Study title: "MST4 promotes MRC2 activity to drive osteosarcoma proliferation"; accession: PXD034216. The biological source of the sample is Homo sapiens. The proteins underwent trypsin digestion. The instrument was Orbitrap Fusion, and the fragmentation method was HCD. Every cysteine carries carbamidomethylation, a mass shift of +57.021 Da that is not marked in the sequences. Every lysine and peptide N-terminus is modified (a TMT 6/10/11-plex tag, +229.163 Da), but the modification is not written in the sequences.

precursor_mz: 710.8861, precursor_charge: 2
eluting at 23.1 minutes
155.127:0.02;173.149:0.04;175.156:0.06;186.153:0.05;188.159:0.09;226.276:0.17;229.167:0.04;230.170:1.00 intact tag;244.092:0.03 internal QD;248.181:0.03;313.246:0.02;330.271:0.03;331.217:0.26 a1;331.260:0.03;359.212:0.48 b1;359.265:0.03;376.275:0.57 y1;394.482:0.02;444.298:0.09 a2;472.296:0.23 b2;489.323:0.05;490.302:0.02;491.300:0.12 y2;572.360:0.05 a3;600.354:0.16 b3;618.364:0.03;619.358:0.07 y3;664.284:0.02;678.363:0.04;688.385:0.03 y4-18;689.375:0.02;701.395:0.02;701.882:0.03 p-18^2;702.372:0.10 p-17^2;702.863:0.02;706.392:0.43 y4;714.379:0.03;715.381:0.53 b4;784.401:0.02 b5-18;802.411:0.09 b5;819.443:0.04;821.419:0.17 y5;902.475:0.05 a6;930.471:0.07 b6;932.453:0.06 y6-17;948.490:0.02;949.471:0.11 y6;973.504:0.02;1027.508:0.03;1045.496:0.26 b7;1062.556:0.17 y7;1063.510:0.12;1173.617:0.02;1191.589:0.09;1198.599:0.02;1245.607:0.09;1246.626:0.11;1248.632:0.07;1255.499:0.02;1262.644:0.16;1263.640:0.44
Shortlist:
* ELQDSQDK [high, 99%]
Modifications: only the fixed ones | Chemical formula: C54[13C]8H103N13[15N]2O22 | Calculated monoisotopic mass: 1419.7611 Da | Precursor error: -2.4 ppm | Intensity explained: 71% | Backbone bonds with an ion: 7 of 7 | Precursor neutral mass: 1419.758 Da | Residues whose order the peaks leave open: none